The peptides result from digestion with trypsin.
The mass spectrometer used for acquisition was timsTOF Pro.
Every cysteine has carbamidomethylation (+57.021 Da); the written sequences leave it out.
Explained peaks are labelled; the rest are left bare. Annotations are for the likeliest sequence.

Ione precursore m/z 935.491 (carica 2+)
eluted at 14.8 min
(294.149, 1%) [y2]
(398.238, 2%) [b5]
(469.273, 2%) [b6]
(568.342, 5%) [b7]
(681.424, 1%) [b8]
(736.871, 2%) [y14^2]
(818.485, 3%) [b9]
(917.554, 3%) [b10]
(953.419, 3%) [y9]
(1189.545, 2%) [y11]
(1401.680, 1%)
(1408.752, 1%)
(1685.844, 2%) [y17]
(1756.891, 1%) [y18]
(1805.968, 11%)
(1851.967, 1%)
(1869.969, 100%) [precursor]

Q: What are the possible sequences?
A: LAGGVAVIHVGAATETEM[+15.9949]K
Confidence: 99%
Also possible: none

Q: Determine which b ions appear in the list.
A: b5, b6, b7, b8, b9 and b10.

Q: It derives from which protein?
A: Chaperonin GroEL (groEL, B2UKV8), residues 371 to 389.

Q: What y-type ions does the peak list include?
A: y2, y9, y11, y14, y17 and y18.